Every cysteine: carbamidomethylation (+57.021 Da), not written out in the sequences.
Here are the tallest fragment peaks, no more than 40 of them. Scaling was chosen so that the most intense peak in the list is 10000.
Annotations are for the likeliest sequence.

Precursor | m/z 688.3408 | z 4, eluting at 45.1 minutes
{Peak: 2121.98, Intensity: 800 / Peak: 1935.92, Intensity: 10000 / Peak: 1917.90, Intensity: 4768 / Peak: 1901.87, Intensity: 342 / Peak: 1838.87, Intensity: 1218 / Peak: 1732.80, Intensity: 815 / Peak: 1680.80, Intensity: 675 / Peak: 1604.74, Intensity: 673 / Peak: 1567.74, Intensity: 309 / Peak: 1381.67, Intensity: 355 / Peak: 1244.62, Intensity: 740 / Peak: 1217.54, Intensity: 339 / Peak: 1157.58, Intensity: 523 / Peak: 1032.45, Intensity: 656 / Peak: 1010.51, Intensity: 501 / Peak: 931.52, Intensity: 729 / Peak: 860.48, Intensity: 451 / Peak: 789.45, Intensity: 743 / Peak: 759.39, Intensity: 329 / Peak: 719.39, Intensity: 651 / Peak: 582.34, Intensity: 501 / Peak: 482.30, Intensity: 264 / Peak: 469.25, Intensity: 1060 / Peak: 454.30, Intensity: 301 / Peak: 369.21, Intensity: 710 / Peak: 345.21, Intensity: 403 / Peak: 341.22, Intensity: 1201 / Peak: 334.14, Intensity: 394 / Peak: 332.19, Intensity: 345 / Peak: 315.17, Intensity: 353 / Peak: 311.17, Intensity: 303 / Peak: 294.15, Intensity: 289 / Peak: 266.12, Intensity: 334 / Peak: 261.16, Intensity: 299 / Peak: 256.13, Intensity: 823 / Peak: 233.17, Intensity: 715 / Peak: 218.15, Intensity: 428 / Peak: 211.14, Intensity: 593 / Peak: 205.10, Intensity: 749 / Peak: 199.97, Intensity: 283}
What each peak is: 332.19: y3; 469.25: y4; 582.34: y5; 719.39: y6; 1010.51: y8; 1157.58: y9; 1244.62: y10; 1381.67: y11; 1680.80: y14; 1838.87: y16; 1935.92: y17; 2121.98: y19; 256.13: b3; 369.21: b4; 482.30: b5; 315.17: y3-NH3; 1917.90: y17-H2O; 341.22: a4; 454.30: a5; 205.10: internal FG; 211.14: internal PI; 233.17: internal IF-CO; 261.16: internal IF; 266.12: internal QH; 334.14: internal FGE
First choice: TGPIIFGEPGTNGQHSFYQHLHQGK
Reliability: 0.99
Could also be: n/a
Modifications: none
Calculated mass: 2749.3361 Da
Explained intensity: 80%
Measured neutral mass: 2749.334 Da

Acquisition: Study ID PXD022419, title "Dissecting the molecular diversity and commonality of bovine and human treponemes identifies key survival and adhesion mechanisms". Sample conditions: organism: Treponema phagedenis; material: cell pellet. Protease for the digest: trypsin. Instrument: Q Exactive.